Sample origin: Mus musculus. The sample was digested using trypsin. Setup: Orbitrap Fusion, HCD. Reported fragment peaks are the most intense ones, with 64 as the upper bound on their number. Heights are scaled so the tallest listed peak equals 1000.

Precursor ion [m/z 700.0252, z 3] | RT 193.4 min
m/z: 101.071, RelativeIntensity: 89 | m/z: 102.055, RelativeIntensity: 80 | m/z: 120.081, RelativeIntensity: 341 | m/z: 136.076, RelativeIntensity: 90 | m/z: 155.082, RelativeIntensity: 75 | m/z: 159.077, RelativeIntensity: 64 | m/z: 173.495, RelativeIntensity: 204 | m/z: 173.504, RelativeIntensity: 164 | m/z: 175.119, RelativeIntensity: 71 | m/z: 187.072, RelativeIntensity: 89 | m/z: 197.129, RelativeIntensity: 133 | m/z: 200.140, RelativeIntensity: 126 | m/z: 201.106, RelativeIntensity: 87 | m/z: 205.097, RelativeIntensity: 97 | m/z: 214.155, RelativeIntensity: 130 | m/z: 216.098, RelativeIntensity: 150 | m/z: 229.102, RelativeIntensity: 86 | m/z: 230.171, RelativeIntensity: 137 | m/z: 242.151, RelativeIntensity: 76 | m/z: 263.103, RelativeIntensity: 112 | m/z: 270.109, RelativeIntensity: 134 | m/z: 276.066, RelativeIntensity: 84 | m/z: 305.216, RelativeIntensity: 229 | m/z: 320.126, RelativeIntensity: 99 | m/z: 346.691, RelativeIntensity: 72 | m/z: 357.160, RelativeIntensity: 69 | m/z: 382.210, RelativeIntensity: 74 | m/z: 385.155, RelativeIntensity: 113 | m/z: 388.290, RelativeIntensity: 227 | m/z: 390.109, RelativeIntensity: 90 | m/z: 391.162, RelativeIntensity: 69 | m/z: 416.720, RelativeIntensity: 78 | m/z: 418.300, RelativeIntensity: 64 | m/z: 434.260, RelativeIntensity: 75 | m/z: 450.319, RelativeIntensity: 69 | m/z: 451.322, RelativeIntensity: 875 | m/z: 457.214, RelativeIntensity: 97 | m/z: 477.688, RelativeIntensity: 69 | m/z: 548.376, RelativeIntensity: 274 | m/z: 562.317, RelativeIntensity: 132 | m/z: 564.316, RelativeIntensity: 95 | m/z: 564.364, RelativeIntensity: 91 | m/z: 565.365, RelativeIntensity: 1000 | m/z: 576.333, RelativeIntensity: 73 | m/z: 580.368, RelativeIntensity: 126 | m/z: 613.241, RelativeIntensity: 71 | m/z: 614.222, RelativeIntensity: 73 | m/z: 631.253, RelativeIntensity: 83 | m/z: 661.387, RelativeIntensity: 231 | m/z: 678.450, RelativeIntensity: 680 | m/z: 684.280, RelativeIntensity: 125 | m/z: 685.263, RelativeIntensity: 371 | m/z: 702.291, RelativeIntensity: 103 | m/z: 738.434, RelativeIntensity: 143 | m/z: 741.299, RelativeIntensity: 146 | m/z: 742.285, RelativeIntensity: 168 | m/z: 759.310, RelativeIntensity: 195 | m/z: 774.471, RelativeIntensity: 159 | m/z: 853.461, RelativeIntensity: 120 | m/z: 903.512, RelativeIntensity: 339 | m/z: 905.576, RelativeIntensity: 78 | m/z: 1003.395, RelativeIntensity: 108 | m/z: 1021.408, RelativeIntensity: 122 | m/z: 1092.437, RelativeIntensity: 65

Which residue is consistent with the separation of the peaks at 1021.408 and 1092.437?
Spacing 71.029 -> alanine (A), residue mass 71.037.

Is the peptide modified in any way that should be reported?
The answer is yes: carbamidomethylation on C3 and a TMTpro tag on K16.

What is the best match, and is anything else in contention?
QLC[Carbamidomethyl]DNAGFDATNILNK[TMTpro]
Posterior probability: 0.99

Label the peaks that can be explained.
101.07 (a1), 120.08 (immonium F), 159.08 (internal DA-CO), 187.07 (internal DA), 205.10 (internal GF), 214.16 (a2), 216.10 (internal TN), 242.15 (b2), 263.10 (internal FD), 276.07 (internal C[Carbamidomethyl]D), 305.22 (whole tag), 320.13 (internal GFD), 385.16 (b3-NH3), 390.11 (internal C[Carbamidomethyl]DN), 391.16 (internal AGFD), 451.32 (y1), 565.37 (y2), 613.24 (b5-H2O), 614.22 (b5-NH3), 631.25 (b5), 678.45 (y3), 684.28 (b6-H2O), 685.26 (b6-NH3), 702.29 (b6), 741.30 (b7-H2O), 742.29 (b7-NH3), 759.31 (b7), 905.58 (y5), 1003.40 (b9-H2O), 1021.41 (b9), 1092.44 (b10)

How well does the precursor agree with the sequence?
Computed m/z 700.0235, giving +2.5 ppm error.

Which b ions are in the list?
b2, b5, b6, b7, b9 and b10.

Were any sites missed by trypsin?
Zero.

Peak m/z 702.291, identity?
At m/z 702.291 the ion is b6, which denotes the first 6 residues (QLCDNA), charge 1+.